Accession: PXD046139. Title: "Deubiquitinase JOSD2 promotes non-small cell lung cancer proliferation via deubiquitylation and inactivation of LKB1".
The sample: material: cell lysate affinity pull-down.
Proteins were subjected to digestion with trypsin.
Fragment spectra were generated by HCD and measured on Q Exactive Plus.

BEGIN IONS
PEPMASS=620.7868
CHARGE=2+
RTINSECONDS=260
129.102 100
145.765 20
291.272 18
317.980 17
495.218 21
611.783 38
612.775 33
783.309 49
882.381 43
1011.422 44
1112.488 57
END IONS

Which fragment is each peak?
495.218: y4, 783.309: y6, 882.381: y7, 1011.422: y8, 1112.488: y9, 129.102: y1-H2O, 611.783: p-H2O++

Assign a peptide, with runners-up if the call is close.
KTEVC[+57.0215]QTC[+57.0215]SK, secure, 99%

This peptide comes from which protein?
Pre-mRNA-splicing factor RBM22 (RBM22, Q9NW64), residues 67 to 76.

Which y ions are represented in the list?
y4, y6, y7, y8 and y9.

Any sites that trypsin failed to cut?
Missed sites: 1, after K1.